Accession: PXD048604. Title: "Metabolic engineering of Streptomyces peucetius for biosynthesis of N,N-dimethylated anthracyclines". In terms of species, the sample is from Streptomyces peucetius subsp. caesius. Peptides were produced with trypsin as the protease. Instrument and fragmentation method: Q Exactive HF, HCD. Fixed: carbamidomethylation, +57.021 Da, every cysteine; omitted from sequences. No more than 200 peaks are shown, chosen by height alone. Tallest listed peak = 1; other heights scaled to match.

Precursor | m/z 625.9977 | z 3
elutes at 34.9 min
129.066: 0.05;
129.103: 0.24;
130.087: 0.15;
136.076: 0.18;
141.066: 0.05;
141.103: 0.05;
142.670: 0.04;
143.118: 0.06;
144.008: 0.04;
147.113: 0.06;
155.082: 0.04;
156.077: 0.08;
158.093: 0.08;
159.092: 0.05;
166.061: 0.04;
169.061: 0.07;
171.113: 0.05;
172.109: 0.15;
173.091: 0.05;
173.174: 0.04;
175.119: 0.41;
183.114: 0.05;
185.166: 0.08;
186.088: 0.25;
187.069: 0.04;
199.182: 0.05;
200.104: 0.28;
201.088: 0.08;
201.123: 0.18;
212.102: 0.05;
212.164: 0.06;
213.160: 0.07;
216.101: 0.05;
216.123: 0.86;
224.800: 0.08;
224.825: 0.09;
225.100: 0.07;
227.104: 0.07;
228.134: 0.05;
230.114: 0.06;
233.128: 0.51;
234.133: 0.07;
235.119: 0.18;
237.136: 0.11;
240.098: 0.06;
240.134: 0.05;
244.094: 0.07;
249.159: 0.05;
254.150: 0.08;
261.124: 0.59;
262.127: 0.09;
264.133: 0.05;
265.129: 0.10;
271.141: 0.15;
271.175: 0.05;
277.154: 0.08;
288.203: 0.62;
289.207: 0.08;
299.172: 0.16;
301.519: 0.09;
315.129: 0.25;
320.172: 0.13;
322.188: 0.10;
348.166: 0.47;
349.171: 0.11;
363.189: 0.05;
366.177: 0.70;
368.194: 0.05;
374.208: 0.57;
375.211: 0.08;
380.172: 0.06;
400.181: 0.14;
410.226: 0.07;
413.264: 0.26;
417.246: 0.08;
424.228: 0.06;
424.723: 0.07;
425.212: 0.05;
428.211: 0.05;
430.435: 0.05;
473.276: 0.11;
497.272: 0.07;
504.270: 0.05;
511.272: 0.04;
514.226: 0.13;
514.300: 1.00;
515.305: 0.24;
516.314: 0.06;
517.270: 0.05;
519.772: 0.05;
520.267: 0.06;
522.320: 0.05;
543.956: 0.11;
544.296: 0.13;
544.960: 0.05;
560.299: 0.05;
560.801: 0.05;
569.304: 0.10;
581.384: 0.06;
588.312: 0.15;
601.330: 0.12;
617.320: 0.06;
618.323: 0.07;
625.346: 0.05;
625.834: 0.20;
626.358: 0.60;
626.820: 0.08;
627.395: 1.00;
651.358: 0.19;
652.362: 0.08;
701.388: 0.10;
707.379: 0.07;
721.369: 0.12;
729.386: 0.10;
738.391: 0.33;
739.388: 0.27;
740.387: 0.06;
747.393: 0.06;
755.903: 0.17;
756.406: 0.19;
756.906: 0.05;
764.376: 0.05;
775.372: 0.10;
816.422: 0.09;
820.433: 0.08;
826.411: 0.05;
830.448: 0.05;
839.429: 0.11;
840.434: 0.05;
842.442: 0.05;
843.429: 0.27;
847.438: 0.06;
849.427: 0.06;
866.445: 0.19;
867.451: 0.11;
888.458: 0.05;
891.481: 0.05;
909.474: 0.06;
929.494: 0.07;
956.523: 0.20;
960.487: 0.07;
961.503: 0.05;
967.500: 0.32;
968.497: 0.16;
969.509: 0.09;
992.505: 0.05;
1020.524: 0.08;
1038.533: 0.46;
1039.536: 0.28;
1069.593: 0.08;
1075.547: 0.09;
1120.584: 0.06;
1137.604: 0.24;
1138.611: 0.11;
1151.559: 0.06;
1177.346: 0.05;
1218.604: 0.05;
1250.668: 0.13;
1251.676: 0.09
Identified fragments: 175.12 y(1), 288.20 y(2), 417.25 y(3), 514.30 y(4), 651.36 y(5), 738.39 y(6), 866.45 y(7), 967.50 y(8), 1038.53 y(9), 519.77 y(9)^2+, 1137.60 y(10), 569.30 y(10)^2+, 707.38 y(12)^2+, 755.90 y(13)^2+, 504.27 y(13)^3+, 366.18 b(3), 909.47 b(8), 158.09 y(1)-17, 271.18 y(2)-17, 497.27 y(4)-17, 849.43 y(7)-17, 424.72 y(7)-18^2+, 425.21 y(7)-17^2+, 1020.52 y(9)-18, 560.30 y(10)-18^2+, 747.39 y(13)-17^2+, 348.17 b(3)-18, 721.37 b(6)-18, 820.43 b(7)-18, 891.48 b(8)-18, 1120.58 b(10)-18, 201.12 a(2), 143.12 internal VA-28, 155.08 internal AT-18, 171.11 internal VA, 173.09 internal AT, 185.17 internal LV-28, 212.10 internal TQ-18, 213.16 internal LV, 225.10 internal SH, 227.10 internal PE, 230.11 internal TQ, 233.13 internal PY-28, 235.12 internal HP, 237.14 internal VH, 249.16 internal YL-28, 261.12 internal PY, 277.15 internal YL, 374.21 internal PYL, 473.28 internal PYLV, 136.08 imm(Y), 234.13 internal PY-28 M+1, 262.13 internal PY M+1, 289.21 y(2) M+1, 349.17 b(3)-18 M+1, 375.21 internal PYL M+1, 515.31 y(4) M+1, 560.80 y(10)-18^2+ M+1, 652.36 y(5) M+1, 739.39 y(6) M+1, 740.39 y(6) M+2, 756.41 y(13)^2+ M+1, 756.91 y(13)^2+ M+2, 867.45 y(7) M+1, 968.50 y(8) M+1, 1039.54 y(9) M+1, 1138.61 y(10) M+1
Possible peptides:
* EVHPYLVATQSHPELR (confident)
Modifications: none
Elemental formula: C84H130N24O25
Monoisotopic mass: 1874.9639 Da
Precursor error: +3.9 ppm
Matched intensity: 53%
Backbone bonds with an ion: 12 of 15
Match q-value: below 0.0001
Neutral mass: 1874.971 Da